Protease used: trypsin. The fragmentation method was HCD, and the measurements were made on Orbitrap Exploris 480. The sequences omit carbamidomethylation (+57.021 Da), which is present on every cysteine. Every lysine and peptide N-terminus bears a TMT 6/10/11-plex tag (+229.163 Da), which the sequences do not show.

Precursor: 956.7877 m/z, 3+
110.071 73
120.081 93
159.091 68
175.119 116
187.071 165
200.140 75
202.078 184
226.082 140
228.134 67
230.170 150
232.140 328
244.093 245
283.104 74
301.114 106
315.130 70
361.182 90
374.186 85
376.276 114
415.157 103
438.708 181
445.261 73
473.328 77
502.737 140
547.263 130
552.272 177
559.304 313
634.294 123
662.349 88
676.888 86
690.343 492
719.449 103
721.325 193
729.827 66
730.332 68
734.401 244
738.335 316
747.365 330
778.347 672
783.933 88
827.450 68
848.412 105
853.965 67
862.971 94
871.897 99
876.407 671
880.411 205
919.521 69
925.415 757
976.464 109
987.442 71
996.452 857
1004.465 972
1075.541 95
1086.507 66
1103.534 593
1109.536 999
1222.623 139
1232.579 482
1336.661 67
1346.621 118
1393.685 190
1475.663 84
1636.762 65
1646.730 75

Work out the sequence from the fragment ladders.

Precursor: m/z 956.7877; charge: 3+; neutral mass: 2867.341 Da.

Series: y; read from: C-terminus; start: water plus a proton (19.018):
y1 175.119: +156.101 = R
y2 232.140: +57.021 = G
y3 361.182: +129.042 = E
y4 547.263: +186.081 = W
y5 634.294: +87.031 = S
y6 721.325: +87.031 = S
y7 778.347: +57.022 = G
y8 925.415: +147.068 = F
y9 996.452: +71.037 = A
y10 1109.536: +113.084 = L/I
y11 1222.623: +113.087 = L/I
y12 1336.661: +114.038 = N
y13 1393.685: +57.024 = G
y15 1636.762: +243.077 = a gap, perhaps D + Q, or E + N
Delta mass, final y ion to intact peptide (MH+): 1231.59 = residues not identified by this step

From the N-terminus, the b series, with one proton (1.007) as its origin:
b2 445.261: +444.254 = a gap, perhaps N + T, or Q + S, after taking off the terminal +229.16
b3 559.304: +114.043 = N
b4 690.343: +131.039 = M
b5 747.365: +57.022 = G
b6 876.407: +129.042 = E
b7 1004.465: +128.058 = Q
b8 1103.534: +99.069 = V
b9 1232.579: +129.045 = E
b10 1346.621: +114.042 = N
b11 1475.663: +129.042 = E
b13 1646.730: +171.067 = a gap, perhaps G + N

So far the sequence reads (444.254 Da)NMGEQVENEGNLLAFGSSWEGR, with masses in place of the unread parts. Mass does not tell L from I, so L stands for either.

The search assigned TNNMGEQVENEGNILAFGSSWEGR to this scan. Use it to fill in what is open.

- [TMT6plex]-TN: calculated 444.254, observed 444.254
The peptide's calculated mass is 2867.335 Da.

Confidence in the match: 0.99
Explained peaks: {"120.081": "Imm-F", "159.091": "Imm-W", "175.119": "y1", "187.071": "int. GE", "200.140": "int. QV-CO", "226.082": "int. EN-H2O", "228.134": "int. QV", "230.170": "intact tag", "232.140": "y2", "244.093": "int. EN", "283.104": "int. NEG-H2O", "301.114": "int. NEG", "315.130": "int. GEQ", "361.182": "y3", "415.157": "int. NEGN", "445.261": "b2", "547.263": "y4", "559.304": "b3", "634.294": "y5", "662.349": "a4", "690.343": "b4", "721.325": "y6", "730.332": "b5-NH3", "747.365": "b5", "778.347": "y7", "848.412": "a6", "876.407": "b6", "925.415": "y8", "987.442": "b7-NH3", "996.452": "y9", "1004.465": "b7", "1075.541": "a8", "1086.507": "b8-NH3", "1103.534": "b8", "1109.536": "y10", "1222.623": "y11", "1232.579": "b9", "1336.661": "y12", "1346.621": "b10", "1393.685": "y13", "1475.663": "b11", "1636.762": "y15", "1646.730": "b13"}